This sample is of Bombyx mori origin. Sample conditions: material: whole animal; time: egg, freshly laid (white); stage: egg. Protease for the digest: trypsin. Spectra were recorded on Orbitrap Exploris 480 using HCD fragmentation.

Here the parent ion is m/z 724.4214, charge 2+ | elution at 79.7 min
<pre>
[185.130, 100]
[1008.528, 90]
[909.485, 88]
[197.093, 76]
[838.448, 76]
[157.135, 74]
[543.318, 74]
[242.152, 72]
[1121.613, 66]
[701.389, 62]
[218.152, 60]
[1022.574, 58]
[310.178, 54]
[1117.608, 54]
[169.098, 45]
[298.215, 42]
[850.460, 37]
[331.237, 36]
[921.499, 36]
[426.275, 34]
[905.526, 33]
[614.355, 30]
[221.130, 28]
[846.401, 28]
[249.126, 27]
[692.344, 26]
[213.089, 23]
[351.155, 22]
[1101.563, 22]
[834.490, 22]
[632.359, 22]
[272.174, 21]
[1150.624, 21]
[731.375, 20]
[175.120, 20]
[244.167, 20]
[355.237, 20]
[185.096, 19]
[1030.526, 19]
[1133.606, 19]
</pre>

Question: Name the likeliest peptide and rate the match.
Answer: {"ALLQLAHSAPDLAK": 0.99}

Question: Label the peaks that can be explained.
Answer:
- 185.130: b(2)
- 909.485: y(9)
- 838.448: y(8)
- 157.135: a(2)
- 543.318: y(5)
- 242.152: internal-LQ
- 701.389: y(7)
- 218.152: y(2)
- 1022.574: y(10)
- 1117.608: b(11)
- 169.098: internal-AP
- 298.215: b(3)
- 331.237: y(3)
- 426.275: b(4)
- 905.526: b(9)
- 614.355: y(6)
- 213.089: internal-PD
- 834.490: b(8)
- 632.359: y(12)^2
- 1150.624: y(11)
- 355.237: internal-LLQ
- 1133.606: y(11)-17

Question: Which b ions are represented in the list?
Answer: b2, b3, b4, b8, b9 and b11.

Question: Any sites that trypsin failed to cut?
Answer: No, none.